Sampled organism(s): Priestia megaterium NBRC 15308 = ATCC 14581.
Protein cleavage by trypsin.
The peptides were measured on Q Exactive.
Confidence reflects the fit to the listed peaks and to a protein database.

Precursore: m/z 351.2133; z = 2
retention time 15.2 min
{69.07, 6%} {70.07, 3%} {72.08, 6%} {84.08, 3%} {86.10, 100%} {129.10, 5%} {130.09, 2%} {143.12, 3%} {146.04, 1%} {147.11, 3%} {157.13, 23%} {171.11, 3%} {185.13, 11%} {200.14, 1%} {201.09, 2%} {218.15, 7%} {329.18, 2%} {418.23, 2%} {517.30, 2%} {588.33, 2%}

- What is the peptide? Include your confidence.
  IAVAEAK, firm, 99%

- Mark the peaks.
  72.08: imm. V, 84.08: imm. K-17, 86.10: imm. L/I, 129.10: y1-18, 130.09: y1-17, 143.12: AV-28 internal, 147.11: y1, 157.13: a2, 171.11: AV internal, 185.13: b2, 200.14: y2-18, 201.09: AE internal, 218.15: y2, 329.18: y3-18, 418.23: y4, 517.30: y5, 588.33: y6